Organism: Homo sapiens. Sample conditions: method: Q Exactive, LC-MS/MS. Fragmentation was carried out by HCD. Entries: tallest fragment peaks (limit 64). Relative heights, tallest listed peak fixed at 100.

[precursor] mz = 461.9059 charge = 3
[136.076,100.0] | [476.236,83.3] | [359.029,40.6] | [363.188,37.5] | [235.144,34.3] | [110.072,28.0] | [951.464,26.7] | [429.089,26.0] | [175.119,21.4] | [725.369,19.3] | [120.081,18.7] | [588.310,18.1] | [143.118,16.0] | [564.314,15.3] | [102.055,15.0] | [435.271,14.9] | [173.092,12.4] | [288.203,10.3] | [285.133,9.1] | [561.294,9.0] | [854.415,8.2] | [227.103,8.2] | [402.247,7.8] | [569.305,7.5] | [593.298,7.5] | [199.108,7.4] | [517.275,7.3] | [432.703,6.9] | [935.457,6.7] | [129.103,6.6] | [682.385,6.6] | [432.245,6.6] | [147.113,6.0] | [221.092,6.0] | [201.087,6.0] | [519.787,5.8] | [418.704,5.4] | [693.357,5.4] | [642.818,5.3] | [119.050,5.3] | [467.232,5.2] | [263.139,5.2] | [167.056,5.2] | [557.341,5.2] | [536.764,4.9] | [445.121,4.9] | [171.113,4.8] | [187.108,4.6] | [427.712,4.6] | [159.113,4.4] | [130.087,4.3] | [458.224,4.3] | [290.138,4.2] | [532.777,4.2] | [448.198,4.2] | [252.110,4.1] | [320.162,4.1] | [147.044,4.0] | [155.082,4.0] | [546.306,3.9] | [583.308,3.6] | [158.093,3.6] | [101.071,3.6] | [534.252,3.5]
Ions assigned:
175.119  y(1)+
288.203  y(2)+
402.247  y(3)+
517.275  y(4)+
588.310  y(5)+
725.369  y(6)+
363.188  y(6)++
854.415  y(7)+
427.712  y(7)++
951.464  y(8)+
476.236  y(8)++
532.777  y(9)++
561.294  y(10)++
642.818  y(11)++
263.139  b(2)+
320.162  b(3)+
158.093  y(1)-NH3+
418.704  y(7)-H2O++
467.232  y(8)-H2O++
235.144  a(2)+
143.118  internal-GI-CO
171.113  internal-GI
199.108  internal-PE-CO
221.092  internal-YG
227.103  internal-PE
102.055  imm E
110.072  imm H
136.076  imm Y
Rank 1: VYGIPEHADNLR (confidence 99%)
Molecular formula: C61H94N18O19 | Mass error: +1.2 ppm | Backbone bonds with an ion: 11 of 11 | Protein match: Neutral alpha-glucosidase AB (GANAB, Q14697) | Taxon: Homo sapiens